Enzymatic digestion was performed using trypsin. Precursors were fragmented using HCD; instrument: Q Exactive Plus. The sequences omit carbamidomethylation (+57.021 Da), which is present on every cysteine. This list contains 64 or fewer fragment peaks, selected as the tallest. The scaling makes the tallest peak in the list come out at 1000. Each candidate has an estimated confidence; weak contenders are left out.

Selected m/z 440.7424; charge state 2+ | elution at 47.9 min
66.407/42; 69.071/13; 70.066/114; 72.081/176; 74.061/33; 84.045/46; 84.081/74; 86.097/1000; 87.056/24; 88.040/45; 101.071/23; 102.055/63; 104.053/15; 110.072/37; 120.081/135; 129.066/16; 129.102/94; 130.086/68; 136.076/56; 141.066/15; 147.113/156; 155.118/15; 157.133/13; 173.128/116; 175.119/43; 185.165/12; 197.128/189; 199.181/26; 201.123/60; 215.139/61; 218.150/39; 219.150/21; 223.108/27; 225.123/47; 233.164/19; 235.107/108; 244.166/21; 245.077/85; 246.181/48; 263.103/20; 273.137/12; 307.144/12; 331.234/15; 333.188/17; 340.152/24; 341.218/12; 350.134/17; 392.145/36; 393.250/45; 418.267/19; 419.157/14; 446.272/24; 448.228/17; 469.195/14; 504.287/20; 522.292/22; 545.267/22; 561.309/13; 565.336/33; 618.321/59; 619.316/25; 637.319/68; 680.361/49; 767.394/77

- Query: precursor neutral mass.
  Take the m/z, subtract 1.00728, multiply what remains by 2, and you get 879.470 Da.

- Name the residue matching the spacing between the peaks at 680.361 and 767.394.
  The peaks are 87.033 apart, matching serine (S) with residue mass 87.032.

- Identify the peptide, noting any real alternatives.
  LSDFSLAK (confidence 0.99)

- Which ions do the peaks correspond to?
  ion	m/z
K-NH3 immonium	84.081
L/I immonium	86.097
D immonium	88.040
F immonium	120.081
y1-H2O	129.102
y1-NH3	130.086
y1	147.113
a2	173.128
b2	201.123
y2	218.150
int(FS)	235.107
int(DF)	263.103
y3	331.234
int(SDF)	350.134
y4	418.267
y5	565.336
y6	680.361
y7	767.394

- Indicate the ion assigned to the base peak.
  At m/z 86.097 the ion is L/I immonium, which denotes the immonium ion of leucine or isoleucine.